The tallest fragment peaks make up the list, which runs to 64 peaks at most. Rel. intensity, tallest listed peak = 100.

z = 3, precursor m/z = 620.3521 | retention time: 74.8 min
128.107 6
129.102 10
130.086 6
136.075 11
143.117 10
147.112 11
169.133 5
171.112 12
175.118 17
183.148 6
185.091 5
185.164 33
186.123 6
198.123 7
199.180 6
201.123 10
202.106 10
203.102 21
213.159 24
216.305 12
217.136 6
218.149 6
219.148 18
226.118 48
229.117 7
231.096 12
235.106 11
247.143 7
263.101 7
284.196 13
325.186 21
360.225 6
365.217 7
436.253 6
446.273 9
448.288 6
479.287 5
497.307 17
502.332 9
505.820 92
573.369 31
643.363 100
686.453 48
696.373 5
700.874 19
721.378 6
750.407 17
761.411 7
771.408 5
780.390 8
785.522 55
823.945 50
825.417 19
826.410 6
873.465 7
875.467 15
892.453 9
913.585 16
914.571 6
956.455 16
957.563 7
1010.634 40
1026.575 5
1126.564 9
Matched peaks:
m/z 643.363: y12++
m/z 823.945: y15++
m/z 185.164: a2+
m/z 213.159: b2+
m/z 700.874: y13++
m/z 175.118: y1+
m/z 750.407: y14++
m/z 446.273: y4+
m/z 873.465: y16++
m/z 360.225: b3+
m/z 771.408: y7-NH3+
Assignment: IVFVDPSLTVRADITGR (90%)
Calculated mass: 1858.0312 Da
Precursor mass error: +1.7 ppm
Backbone bonds with an ion: 7 of 16
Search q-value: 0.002
Protein match: Anterior gradient protein 2 homolog (Agr2, O88312)
Protein's organism: Mus musculus
Observed mass: 1858.034 Da
Residues the ladder does not order: P6-D13, I14-G16
Apparently also in the isolation window: LGLMEM(ox)IAFAK, charge 2, m/z 620.33; its peaks: y1+ 147.112, b2+ 171.112, y2+ 218.149, b3+ 284.196, y3+ 365.217, y4+ 436.253, y6+ 696.373, y7+ 825.417, y8+ 956.455, y10+ 1126.564

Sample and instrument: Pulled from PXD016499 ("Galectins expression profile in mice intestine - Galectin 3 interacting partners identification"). Species: Mus musculus. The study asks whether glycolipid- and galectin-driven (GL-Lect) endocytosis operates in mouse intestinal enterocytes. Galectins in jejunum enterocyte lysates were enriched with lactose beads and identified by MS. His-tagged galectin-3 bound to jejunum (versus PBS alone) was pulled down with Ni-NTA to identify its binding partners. Sample details: strain: C57BL/6; material: jejunum enterocytes. Proteins were proteolysed with trypsin. Fragmented by HCD.